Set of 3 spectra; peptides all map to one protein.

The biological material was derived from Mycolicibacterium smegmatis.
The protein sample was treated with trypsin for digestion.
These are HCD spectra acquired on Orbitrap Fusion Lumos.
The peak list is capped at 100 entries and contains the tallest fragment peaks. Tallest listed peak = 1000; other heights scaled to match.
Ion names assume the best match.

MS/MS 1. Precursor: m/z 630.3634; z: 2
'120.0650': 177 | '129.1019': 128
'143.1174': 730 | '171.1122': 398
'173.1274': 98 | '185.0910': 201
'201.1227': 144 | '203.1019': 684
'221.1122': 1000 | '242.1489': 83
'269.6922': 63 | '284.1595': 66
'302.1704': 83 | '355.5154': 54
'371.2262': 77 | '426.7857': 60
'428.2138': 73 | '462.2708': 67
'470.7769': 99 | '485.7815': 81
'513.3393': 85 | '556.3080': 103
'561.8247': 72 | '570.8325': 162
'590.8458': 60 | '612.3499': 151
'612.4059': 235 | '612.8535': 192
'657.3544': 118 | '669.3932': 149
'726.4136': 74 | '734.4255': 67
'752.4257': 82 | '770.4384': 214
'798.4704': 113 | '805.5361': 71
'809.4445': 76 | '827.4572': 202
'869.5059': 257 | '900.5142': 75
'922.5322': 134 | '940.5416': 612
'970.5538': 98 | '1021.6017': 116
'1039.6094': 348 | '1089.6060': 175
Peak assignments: 120.0650 -> y1 +T, 221.1122 -> y2 +T, 1089.6060 -> y11, 171.1122 -> b2 +AV, 242.1489 -> b3 +A, 428.2138 -> b5 +GE, 556.3080 -> b6 +K, 669.3932 -> b7 +I, 726.4136 -> b8 +G, 827.4572 -> b9 +T, 940.5416 -> b10 +L, 470.7769 -> b10 2+, 1039.6094 -> b11 +V, 570.8325 -> b12 2+ +T, 203.1019 -> y2-H2O, 302.1704 -> y3-H2O, 809.4445 -> b9-H2O, 922.5322 -> b10-H2O, 1021.6017 -> b11-H2O, 561.8247 -> b12-H2O 2+, 143.1174 -> a2, 173.1274 -> internal-VT-CO, 201.1227 -> internal-VT, 371.2262 -> internal-EKI
Interpretation: AVAGEKIGTLVTT [high]

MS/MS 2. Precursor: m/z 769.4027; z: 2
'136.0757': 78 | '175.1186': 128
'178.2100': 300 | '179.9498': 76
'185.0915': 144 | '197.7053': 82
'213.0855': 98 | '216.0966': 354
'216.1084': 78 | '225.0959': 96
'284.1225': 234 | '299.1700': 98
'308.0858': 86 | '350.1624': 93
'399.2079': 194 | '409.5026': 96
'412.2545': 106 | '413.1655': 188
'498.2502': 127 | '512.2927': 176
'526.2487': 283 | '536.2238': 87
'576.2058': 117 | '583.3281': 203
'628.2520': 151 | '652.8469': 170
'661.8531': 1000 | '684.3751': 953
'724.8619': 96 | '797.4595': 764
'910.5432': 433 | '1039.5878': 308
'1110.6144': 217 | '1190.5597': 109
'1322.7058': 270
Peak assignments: 175.1186 -> y1 +R, 399.2079 -> y3 +SH, 512.2927 -> y4 +I, 583.3281 -> y5 +A, 684.3751 -> y6 +T, 797.4595 -> y7 +I, 910.5432 -> y8 +L, 1039.5878 -> y9 +E, 1110.6144 -> y10 +A, 1322.7058 -> y12 +PD, 661.8531 -> y12 2+, 216.0966 -> b2 +TN, 628.2520 -> b6, 652.8469 -> y12-H2O 2+, 185.0915 -> internal-PD-CO, 213.0855 -> internal-PD, 225.0959 -> internal-SH, 284.1225 -> internal-PDA, 413.1655 -> internal-PDAE, 526.2487 -> internal-PDAEL
Interpretation: TNPDAELITAISHR [high]

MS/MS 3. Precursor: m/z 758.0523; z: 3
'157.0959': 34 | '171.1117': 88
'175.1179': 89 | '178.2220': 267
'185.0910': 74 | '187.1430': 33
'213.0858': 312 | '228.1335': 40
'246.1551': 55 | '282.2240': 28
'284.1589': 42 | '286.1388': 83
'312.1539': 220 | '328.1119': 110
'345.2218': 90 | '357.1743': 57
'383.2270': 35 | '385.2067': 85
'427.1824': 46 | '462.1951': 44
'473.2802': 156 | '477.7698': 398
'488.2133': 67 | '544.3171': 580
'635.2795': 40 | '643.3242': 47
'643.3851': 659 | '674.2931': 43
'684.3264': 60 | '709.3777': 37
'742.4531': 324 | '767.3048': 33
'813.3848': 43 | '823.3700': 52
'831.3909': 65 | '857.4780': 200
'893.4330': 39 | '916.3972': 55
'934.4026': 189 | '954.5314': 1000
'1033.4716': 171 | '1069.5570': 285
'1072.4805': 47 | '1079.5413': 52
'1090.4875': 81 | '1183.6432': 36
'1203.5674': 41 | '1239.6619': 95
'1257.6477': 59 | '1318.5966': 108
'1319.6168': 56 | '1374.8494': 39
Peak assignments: 175.1179 -> y1 +R, 246.1551 -> y2 +A, 345.2218 -> y3 +V, 473.2802 -> y4 +Q, 544.3171 -> y5 +A, 643.3851 -> y6 +V, 742.4531 -> y7 +V, 857.4780 -> y8 +D, 954.5314 -> y9 +P, 477.7698 -> y9 2+, 1069.5570 -> y10 +D, 1239.6619 -> y12 +GL, 171.1117 -> b2 +LG, 228.1335 -> b3 +G, 357.1743 -> b4 +E, 488.2133 -> b5 +M, 635.2795 -> b6 +F, 934.4026 -> b10, 1033.4716 -> b11 +V, 1090.4875 -> b12 +G, 1203.5674 -> b13 +L, 1318.5966 -> b14 +D, 674.2931 -> b7-H2O, 916.3972 -> b10-H2O, 1072.4805 -> b12-H2O, 157.0959 -> internal-VG, 185.0910 -> internal-DP-CO, 213.0858 -> internal-DP, 286.1388 -> internal-GLD, 312.1539 -> internal-PDV, 328.1119 -> internal-DPD, 385.2067 -> internal-VGLD, 427.1824 -> internal-DPDV
Interpretation: LGGEMFGGGQVGLDPDVVAQVAR [high]

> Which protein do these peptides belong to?
Uridylate kinase (pyrH, A0QVD9).

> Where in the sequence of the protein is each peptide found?
LGGEMFGGGQVGLDPDVVAQVAR (24-46), TNPDAELITAISHR (184-197), AVAGEKIGTLVTT (236-248).

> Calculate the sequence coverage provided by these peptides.
They account for 50 of the protein's 248 residues (20%).